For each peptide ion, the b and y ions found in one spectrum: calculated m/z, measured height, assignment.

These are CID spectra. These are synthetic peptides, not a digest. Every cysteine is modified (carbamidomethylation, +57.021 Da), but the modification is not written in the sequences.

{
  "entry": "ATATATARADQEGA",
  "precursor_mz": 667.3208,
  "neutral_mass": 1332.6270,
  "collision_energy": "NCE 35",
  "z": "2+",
  "peaks": {"244.129": [2, "b3"], "276.119": [5, "y3"], "345.177": [6, "b4"], "373.675": [1, "y7^2"], "404.178": [2, "y4"], "416.214": [5, "b5"], "459.717": [1, "y9^2"], "517.262": [2, "b6"], "519.205": [7, "y5"], "529.765": [4, "b11^2"], "545.760": [4, "y11^2"], "581.278": [13, "y12^2"], "588.299": [5, "b7"], "590.242": [17, "y6"], "594.286": [36, "b12^2"], "622.797": [100, "b13^2"], "631.802": [9, "y13^2"], "744.400": [16, "b8"], "746.343": [17, "y7"], "815.437": [16, "b9"], "817.380": [16, "y8"], "918.428": [26, "y9"], "930.464": [14, "b10"], "989.465": [12, "y10"], "1058.522": [15, "b11"], "1090.512": [6, "y11"], "1161.549": [2, "y12"], "1187.565": [2, "b12"]}
}

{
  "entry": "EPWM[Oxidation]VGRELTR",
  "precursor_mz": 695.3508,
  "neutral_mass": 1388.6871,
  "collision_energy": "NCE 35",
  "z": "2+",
  "peaks": {"227.103": [1, "b2"], "276.167": [1, "y2"], "337.701": [1, "y5^2"], "366.212": [1, "y6^2"], "389.251": [5, "y3"], "413.182": [1, "b3"], "436.708": [1, "b7^2"], "489.263": [1, "y8^2"], "501.229": [1, "b8^2"], "518.293": [2, "y4"], "557.771": [1, "b9^2"], "560.217": [1, "b4"], "582.303": [5, "y9^2"], "608.295": [1, "b10^2"], "630.830": [100, "y10^2"], "659.286": [2, "b5"], "674.394": [4, "y5"], "716.307": [1, "b6"], "731.416": [1, "y6"], "830.484": [1, "y7"], "872.408": [1, "b7"], "977.520": [4, "y8"], "1001.451": [3, "b8"], "1114.535": [1, "b9"], "1163.599": [1, "y9"], "1215.583": [2, "b10"]}
}

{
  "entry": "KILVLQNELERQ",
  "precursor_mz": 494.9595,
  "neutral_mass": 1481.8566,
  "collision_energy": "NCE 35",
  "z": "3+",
  "peaks": {"147.076": [3, "y1"], "152.092": [1, "y2^2"], "178.139": [1, "b3^2"], "216.614": [1, "y3^2"], "242.186": [7, "b2"], "273.156": [10, "y4^2"], "284.215": [3, "b5^2"], "303.178": [24, "y2"], "337.677": [3, "y5^2"], "348.244": [20, "b6^2"], "355.270": [16, "b3"], "394.698": [21, "y6^2"], "405.266": [8, "b7^2"], "432.220": [77, "y3"], "454.339": [57, "b4"], "469.787": [79, "b8^2"], "515.270": [32, "y8^2"], "526.329": [21, "b9^2"], "545.304": [100, "y4"], "564.804": [12, "y9^2"], "567.423": [38, "b5"], "590.850": [12, "b10^2"], "621.346": [8, "y10^2"], "668.901": [52, "b11^2"], "674.347": [14, "y5"], "677.888": [3, "y11^2"], "695.481": [20, "b6"], "788.390": [23, "y6"], "809.524": [5, "b7"], "916.448": [1, "y7"], "938.567": [9, "b8"], "1029.532": [1, "y8"], "1051.651": [1, "b9"]}
}

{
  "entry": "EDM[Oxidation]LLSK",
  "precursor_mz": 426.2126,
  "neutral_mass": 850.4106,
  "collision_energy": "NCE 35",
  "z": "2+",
  "peaks": {"147.113": [14, "y1"], "234.145": [100, "y2"], "245.077": [3, "b2"], "304.178": [5, "y5^2"], "347.229": [57, "y3"], "392.112": [2, "b3"], "460.313": [25, "y4"], "505.196": [1, "b4"], "607.348": [5, "y5"], "618.280": [4, "b5"], "705.312": [20, "b6"], "722.375": [3, "y6"]}
}

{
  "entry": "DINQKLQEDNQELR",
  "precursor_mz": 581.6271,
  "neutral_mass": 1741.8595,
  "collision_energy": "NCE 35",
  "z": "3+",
  "peaks": {"175.119": [1, "y1"], "209.126": [1, "y3^2"], "229.118": [10, "b2"], "273.156": [1, "y4^2"], "288.203": [5, "y2"], "300.161": [1, "b5^2"], "330.177": [1, "y5^2"], "343.161": [4, "b3"], "356.703": [1, "b6^2"], "387.691": [2, "y6^2"], "417.246": [7, "y3"], "420.732": [5, "b7^2"], "452.212": [3, "y7^2"], "471.220": [3, "b4"], "485.254": [4, "b8^2"], "516.241": [4, "y8^2"], "542.767": [6, "b9^2"], "545.304": [5, "y4"], "572.783": [3, "y9^2"], "599.315": [4, "b5"], "599.789": [4, "b10^2"], "636.831": [9, "y10^2"], "659.347": [6, "y5"], "663.818": [7, "b11^2"], "700.860": [16, "y11^2"], "712.399": [5, "b6"], "728.339": [5, "b12^2"], "757.882": [100, "y12^2"], "774.374": [7, "y6"], "784.881": [5, "b13^2"], "814.424": [1, "y13^2"], "840.457": [4, "b7"], "903.417": [9, "y7"], "969.500": [1, "b8"], "1031.475": [1, "y8"], "1084.527": [1, "b9"], "1144.559": [1, "y9"], "1198.570": [1, "b10"], "1272.654": [1, "y10"], "1326.628": [1, "b11"], "1455.671": [1, "b12"]}
}

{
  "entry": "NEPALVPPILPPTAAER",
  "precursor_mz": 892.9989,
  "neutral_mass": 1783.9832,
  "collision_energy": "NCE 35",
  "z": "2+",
  "peaks": {"304.162": [1, "y2"], "341.146": [1, "b3"], "375.199": [1, "y3"], "412.183": [1, "b4"], "427.740": [1, "y8^2"], "446.236": [1, "y4"], "484.282": [1, "y9^2"], "525.267": [6, "b5"], "532.809": [1, "y10^2"], "547.283": [1, "y5"], "581.335": [18, "y11^2"], "624.335": [57, "b6"], "630.869": [1, "y12^2"], "644.336": [1, "y6"], "687.411": [1, "y13^2"], "721.388": [1, "b7"], "741.389": [10, "y7"], "771.456": [15, "y15^2"], "818.441": [1, "b8"], "835.977": [1, "y16^2"], "854.473": [3, "y8"], "931.525": [2, "b9"], "967.557": [1, "y9"], "1044.609": [6, "b10"], "1064.610": [2, "y10"], "1141.662": [1, "b11"], "1161.663": [100, "y11"], "1238.714": [1, "b12"], "1260.731": [6, "y12"], "1339.762": [1, "b13"], "1373.815": [1, "y13"], "1410.799": [1, "b14"], "1444.852": [1, "y14"], "1481.836": [1, "b15"], "1541.905": [1, "y15"], "1610.879": [1, "b16"]}
}

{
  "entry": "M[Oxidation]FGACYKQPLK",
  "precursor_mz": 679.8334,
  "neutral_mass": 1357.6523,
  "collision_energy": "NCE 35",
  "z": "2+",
  "peaks": {"260.197": [8, "y2"], "295.111": [22, "b2"], "307.205": [1, "y5^2"], "352.133": [27, "b3"], "357.250": [100, "y3"], "423.170": [14, "b4"], "485.308": [26, "y4"], "504.271": [8, "y8^2"], "532.781": [47, "y9^2"], "550.239": [14, "b9^2"], "583.200": [11, "b5"], "606.316": [40, "y10^2"], "606.781": [40, "b10^2"], "613.403": [33, "y5"], "746.264": [16, "b6"], "776.466": [49, "y6"], "874.359": [29, "b7"], "936.497": [69, "y7"], "1002.417": [93, "b8"], "1007.534": [33, "y8"], "1064.556": [82, "y9"], "1099.470": [3, "b9"], "1211.624": [15, "y10"], "1212.554": [44, "b10"]}
}

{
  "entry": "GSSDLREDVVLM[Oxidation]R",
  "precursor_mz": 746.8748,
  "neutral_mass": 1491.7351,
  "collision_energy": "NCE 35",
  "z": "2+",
  "peaks": {"322.154": [1, "y2"], "347.120": [1, "b4"], "373.177": [1, "b7^2"], "435.238": [2, "y3"], "439.226": [1, "y7^2"], "460.204": [1, "b5"], "517.277": [3, "y8^2"], "529.759": [1, "b10^2"], "534.307": [2, "y4"], "573.819": [100, "y9^2"], "586.301": [1, "b11^2"], "616.305": [4, "b6"], "631.332": [2, "y10^2"], "633.375": [22, "y5"], "659.819": [1, "b12^2"], "674.848": [1, "y11^2"], "718.364": [1, "y12^2"], "860.374": [39, "b8"], "877.445": [4, "y7"], "959.443": [3, "b9"], "1033.546": [1, "y8"], "1058.511": [7, "b10"], "1146.630": [1, "y9"], "1171.595": [5, "b11"], "1261.657": [1, "y10"], "1318.631": [4, "b12"]}
}

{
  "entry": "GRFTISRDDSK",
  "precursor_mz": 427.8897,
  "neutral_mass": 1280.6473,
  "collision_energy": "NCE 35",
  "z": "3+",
  "peaks": {"147.113": [1, "y1"], "175.090": [1, "y3^2"], "181.103": [1, "b3^2"], "214.130": [1, "b2"], "231.627": [1, "b4^2"], "232.603": [1, "y4^2"], "234.145": [18, "y2"], "288.169": [1, "b5^2"], "349.172": [1, "y3"], "354.170": [1, "y6^2"], "361.198": [1, "b3"], "409.735": [1, "b7^2"], "410.712": [1, "y7^2"], "461.235": [1, "y8^2"], "462.246": [1, "b4"], "464.199": [1, "y4"], "467.249": [3, "b8^2"], "524.762": [100, "b9^2"], "534.770": [1, "y9^2"], "568.278": [6, "b10^2"], "575.330": [1, "b5"], "620.300": [1, "y5"], "662.362": [1, "b6"], "707.332": [1, "y6"], "818.463": [1, "b7"], "820.416": [1, "y7"], "921.464": [1, "y8"], "933.490": [1, "b8"]}
}

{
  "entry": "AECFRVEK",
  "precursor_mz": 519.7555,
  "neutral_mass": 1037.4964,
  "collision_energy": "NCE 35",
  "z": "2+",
  "peaks": {"147.113": [1, "y1"], "201.087": [11, "b2"], "276.155": [3, "y2"], "332.647": [2, "b5^2"], "339.700": [1, "y5^2"], "361.118": [8, "b3"], "375.224": [5, "y3"], "382.181": [1, "b6^2"], "419.716": [100, "y6^2"], "446.703": [3, "b7^2"], "484.237": [23, "y7^2"], "508.186": [1, "b4"], "531.325": [9, "y4"], "664.287": [13, "b5"], "678.393": [26, "y5"], "763.356": [16, "b6"], "838.424": [47, "y6"], "892.398": [53, "b7"], "967.467": [1, "y7"]}
}